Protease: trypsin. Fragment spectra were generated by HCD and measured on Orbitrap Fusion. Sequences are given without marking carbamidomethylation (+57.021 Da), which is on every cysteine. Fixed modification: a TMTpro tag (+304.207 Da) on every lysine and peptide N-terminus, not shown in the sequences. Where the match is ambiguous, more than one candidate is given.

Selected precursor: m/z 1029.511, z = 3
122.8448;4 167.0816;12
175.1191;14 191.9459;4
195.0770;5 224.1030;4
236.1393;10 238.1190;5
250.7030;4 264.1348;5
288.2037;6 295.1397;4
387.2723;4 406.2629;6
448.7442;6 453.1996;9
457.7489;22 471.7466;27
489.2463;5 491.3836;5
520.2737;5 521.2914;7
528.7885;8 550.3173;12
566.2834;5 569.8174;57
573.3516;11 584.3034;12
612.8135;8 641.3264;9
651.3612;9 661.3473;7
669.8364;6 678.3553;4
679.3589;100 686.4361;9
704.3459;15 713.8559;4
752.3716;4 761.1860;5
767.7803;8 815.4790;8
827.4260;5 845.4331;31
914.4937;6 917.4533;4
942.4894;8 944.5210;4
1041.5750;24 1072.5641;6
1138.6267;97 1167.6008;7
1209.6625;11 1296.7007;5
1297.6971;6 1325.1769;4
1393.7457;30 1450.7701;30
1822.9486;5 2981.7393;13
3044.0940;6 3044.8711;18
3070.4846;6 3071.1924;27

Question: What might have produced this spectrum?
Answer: TGSEPS[Phospho]PPQGGGSLGPSAPPEEIWVLR, very high

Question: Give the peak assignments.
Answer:
m/z 175.1191: y1
m/z 288.2037: y2
m/z 387.2723: y3
m/z 406.2629: b1
m/z 453.1996: internal PPEE
m/z 521.2914: y8^2
m/z 550.3173: b3
m/z 566.2834: internal PPEEI
m/z 569.8174: y9^2
m/z 573.3516: y4
m/z 651.3612: a4
m/z 661.3473: b4-H2O
m/z 679.3589: b4
m/z 686.4361: y5
m/z 815.4790: y6
m/z 845.4331: b6-H3PO4
m/z 942.4894: b7-H3PO4
m/z 944.5210: y7
m/z 1041.5750: y8
m/z 1072.5641: y21^2
m/z 1138.6267: y9
m/z 1167.6008: b9-H3PO4
m/z 1209.6625: y10
m/z 1296.7007: y11
m/z 1297.6971: y11+i
m/z 1393.7457: y12
m/z 1450.7701: y13